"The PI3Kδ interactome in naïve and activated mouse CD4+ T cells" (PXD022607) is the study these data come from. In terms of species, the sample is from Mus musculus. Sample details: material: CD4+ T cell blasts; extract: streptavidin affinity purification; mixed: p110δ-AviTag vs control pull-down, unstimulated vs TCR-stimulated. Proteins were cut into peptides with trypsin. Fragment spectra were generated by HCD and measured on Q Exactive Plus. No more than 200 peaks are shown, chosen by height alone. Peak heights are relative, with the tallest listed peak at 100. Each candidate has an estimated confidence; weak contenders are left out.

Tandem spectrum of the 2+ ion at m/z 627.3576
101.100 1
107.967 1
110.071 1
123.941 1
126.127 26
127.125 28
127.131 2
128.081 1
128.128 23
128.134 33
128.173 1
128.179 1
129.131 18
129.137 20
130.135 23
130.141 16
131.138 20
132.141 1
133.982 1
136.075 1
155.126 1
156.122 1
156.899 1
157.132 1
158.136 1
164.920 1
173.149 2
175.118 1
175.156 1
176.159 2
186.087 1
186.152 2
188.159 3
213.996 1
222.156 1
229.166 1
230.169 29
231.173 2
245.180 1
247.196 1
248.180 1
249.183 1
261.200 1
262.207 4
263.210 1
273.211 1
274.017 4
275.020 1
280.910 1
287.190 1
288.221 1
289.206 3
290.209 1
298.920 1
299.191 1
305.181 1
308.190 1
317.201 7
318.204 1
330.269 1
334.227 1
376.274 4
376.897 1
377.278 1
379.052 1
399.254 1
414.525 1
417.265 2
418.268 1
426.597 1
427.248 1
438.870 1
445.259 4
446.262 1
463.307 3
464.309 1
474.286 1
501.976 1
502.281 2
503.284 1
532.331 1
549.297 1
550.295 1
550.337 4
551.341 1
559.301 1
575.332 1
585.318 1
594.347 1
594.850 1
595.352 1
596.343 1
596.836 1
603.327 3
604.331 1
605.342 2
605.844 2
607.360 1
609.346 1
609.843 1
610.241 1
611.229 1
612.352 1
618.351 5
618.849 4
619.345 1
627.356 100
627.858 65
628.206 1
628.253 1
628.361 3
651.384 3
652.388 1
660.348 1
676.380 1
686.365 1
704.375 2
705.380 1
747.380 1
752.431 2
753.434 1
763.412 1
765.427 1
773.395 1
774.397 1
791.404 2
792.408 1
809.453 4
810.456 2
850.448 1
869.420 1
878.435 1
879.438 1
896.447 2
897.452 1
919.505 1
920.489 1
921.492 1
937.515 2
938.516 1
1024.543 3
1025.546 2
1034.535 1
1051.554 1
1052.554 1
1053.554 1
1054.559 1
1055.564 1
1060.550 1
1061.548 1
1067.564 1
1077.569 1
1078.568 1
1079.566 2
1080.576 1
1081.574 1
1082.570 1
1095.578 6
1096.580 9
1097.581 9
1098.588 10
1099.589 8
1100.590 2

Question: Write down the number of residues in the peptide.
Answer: Length: 8 residues.

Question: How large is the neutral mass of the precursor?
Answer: In daltons, 1252.701, from (m/z − 1.00728) × 2.

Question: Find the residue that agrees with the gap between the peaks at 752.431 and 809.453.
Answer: Taking the difference yields 57.022, in agreement with glycine (G), residue mass 57.021.

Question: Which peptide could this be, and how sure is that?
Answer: [TMT6plex]-SQGTTSSK[TMT6plex] (0.99)

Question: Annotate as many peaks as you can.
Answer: 126.13 is reporter ion; 127.13 is reporter ion; 127.13 is reporter ion; 128.13 is reporter ion; 128.13 is reporter ion; 129.13 is reporter ion; 129.14 is reporter ion; 130.14 is reporter ion; 130.14 is reporter ion; 131.14 is reporter ion; 132.14 is reporter ion iso1; 230.17 is intact tag; 231.17 is intact tag iso1; 289.21 is a1; 290.21 is a1 iso1; 317.20 is b1; 318.20 is b1 iso1; 376.27 is y1; 377.28 is y1 iso1; 417.27 is a2; 418.27 is a2 iso1; 427.25 is b2-H2O; 445.26 is b2; 446.26 is b2 iso1; 463.31 is y2; 464.31 is y2 iso1; 474.29 is a3; 502.28 is b3; 503.28 is b3 iso1; 532.33 is y3-H2O; 550.34 is y3; 551.34 is y3 iso1; 575.33 is a4; 585.32 is b4-H2O; 603.33 is b4; 604.33 is b4 iso1; 618.35 is parent-H2O^2; 618.85 is parent-H2O^2 iso1; 619.35 is parent-H2O^2 iso2; 627.36 is parent^2; 627.86 is parent^2 iso1; 628.36 is parent^2 iso2; 651.38 is y4; 652.39 is y4 iso1; 676.38 is a5; 686.37 is b5-H2O; 704.38 is b5; 705.38 is b5 iso1; 752.43 is y5; 753.43 is y5 iso1; 763.41 is a6; 773.40 is b6-H2O; 774.40 is b6-H2O iso1; 791.40 is b6; 792.41 is b6 iso1; 809.45 is y6; 810.46 is y6 iso1; 850.45 is a7; 878.44 is b7; 879.44 is b7 iso1; 919.51 is y7-H2O; 920.49 is y7-NH3; 921.49 is y7-NH3 iso1; 937.52 is y7; 938.52 is y7 iso1

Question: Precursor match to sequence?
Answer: m/z calculated: 627.3587. Resulting error: -1.8 ppm.

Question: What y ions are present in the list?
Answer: y1, y2, y3, y4, y5, y6 and y7.

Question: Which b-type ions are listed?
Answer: b1, b2, b3, b4, b5, b6 and b7.